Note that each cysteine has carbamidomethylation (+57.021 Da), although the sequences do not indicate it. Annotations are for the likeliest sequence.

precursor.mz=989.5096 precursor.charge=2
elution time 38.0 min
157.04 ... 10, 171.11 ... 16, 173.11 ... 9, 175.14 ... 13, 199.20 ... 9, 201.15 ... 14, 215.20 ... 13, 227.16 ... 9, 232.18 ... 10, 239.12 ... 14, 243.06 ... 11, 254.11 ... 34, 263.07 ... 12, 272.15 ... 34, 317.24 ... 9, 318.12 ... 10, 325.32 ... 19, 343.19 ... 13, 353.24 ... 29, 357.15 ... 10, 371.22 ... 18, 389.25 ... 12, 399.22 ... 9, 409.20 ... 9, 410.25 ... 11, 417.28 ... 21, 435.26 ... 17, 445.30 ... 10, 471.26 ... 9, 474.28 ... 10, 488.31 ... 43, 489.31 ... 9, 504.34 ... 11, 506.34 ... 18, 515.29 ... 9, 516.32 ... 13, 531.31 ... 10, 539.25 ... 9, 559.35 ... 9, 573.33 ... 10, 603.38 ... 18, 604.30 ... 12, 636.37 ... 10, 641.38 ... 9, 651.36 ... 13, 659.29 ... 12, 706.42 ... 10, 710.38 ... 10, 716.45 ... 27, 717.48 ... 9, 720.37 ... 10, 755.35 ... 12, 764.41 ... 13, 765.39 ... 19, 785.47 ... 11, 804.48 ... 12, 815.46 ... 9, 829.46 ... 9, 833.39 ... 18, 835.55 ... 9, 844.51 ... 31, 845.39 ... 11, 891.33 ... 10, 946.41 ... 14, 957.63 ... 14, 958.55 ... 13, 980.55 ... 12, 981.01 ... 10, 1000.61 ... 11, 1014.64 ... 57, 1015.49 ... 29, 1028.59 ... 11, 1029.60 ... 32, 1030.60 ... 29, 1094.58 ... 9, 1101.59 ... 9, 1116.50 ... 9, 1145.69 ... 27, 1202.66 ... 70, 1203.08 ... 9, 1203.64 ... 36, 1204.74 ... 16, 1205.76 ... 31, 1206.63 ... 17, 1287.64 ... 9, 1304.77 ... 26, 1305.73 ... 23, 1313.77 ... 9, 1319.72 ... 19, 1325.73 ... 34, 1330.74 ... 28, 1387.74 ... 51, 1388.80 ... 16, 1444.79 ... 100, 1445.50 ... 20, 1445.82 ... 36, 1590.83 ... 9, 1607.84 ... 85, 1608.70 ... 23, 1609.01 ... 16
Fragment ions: 175.14 -> y1 +R; 417.28 -> y3 +LE; 488.31 -> y4 +A; 603.38 -> y5 +D; 716.45 -> y6 +L; 844.51 -> y7 +Q; 957.63 -> y8 +L; 1014.64 -> y9 +G; 1145.69 -> y10 +M; 1202.66 -> y11 +G; 1330.74 -> y12 +Q; 1387.74 -> y13 +G; 1444.79 -> y14 +G; 1607.84 -> y15 +Y; 804.48 -> y15^2+; 171.11 -> b2 +VA; 272.15 -> b3 +T; 371.22 -> b4 +V; 833.39 -> b9; 1590.83 -> y15-NH3; 254.11 -> b3-H2O; 353.24 -> b4-H2O; 516.32 -> b5-H2O; 573.33 -> b6-H2O; 815.46 -> b9-H2O; 946.41 -> b10-H2O; 343.19 -> a4; 506.34 -> a5; 980.55 -> precursor-H2O^2+; 489.31 -> y4 13C; 717.48 -> y6 13C; 845.39 -> y7 13C; 1015.49 -> y9 13C; 1388.80 -> y13 13C; 1608.70 -> y15 13C
Proposed sequence: VATVYGGQGMGLQLDALER
Confidence in the match: 0.99
Lower-ranked matches: none found
Modifications: none
Theoretical neutral mass: 1976.9990 Da
Intensity explained: 51%
Source protein: DEAD/DEAH box helicase domain protein (Nmar_1182, A9A5S3)
Precursor neutral mass: 1977.005 Da

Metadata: The sample comes from Nitrosopumilus maritimus SCM1. Experimental condition: strain: SCM1; material: whole cells; medium: trace metal clean medium with 1 mM ammonia. Enzyme: trypsin. The instrument was Orbitrap Fusion. Expect fragment mass errors of up to 0.5 m/z.